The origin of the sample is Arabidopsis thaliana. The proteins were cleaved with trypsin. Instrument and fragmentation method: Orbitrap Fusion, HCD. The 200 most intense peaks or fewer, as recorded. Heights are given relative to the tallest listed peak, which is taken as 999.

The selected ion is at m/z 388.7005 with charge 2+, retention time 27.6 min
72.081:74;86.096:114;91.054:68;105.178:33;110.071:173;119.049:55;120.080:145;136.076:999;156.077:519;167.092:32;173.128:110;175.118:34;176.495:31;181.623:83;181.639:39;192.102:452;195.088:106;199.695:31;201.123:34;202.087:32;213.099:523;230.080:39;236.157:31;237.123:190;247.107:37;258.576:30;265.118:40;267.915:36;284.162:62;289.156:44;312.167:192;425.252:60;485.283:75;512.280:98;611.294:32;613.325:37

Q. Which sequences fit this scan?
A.
1. YTSLVGH: 0.99

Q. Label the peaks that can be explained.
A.
* 72.081 = imm(V)
* 86.096 = imm(L/I)
* 110.071 = imm(H)
* 136.076 = imm(Y)
* 156.077 = y1
* 173.128 = SL-CO internal
* 195.088 = y2-H2O
* 201.123 = SL internal
* 213.099 = y2
* 237.123 = a2
* 247.107 = b2-H2O
* 265.118 = b2
* 312.167 = y3
* 425.252 = y4
* 512.280 = y5
* 613.325 = y6